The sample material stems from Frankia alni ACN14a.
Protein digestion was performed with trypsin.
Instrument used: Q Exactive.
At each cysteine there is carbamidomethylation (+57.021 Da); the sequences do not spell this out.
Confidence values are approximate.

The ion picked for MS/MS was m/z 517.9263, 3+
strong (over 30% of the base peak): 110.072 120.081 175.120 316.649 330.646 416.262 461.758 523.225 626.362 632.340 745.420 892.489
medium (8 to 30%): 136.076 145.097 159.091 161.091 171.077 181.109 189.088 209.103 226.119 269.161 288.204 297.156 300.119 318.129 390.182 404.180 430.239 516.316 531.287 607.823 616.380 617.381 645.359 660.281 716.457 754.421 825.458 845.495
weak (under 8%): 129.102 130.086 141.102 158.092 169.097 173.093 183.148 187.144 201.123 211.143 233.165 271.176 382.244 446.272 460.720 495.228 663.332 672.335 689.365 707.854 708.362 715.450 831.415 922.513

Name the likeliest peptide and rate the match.
HAEAGGHFLTDGALR
ID confidence: confident

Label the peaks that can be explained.
y1 175.120
y2 288.204
y4 416.262
y5 531.287
y6 632.340
y7 745.420
y8 892.489
y12++ 607.823
y13++ 672.335
y14++ 707.854
b2 209.103
b6 523.225
b7 660.281
b7++ 330.646
b8++ 404.180
b9++ 460.720
y1-NH3 158.092
y2-NH3 271.176
y13-H2O++ 663.332
a2 181.109
a6 495.228
imm(H) 110.072
imm(F) 120.081
y14++ isotope 708.362

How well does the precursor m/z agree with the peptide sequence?
The error is -1.2 ppm, given a calculated m/z of 517.9269.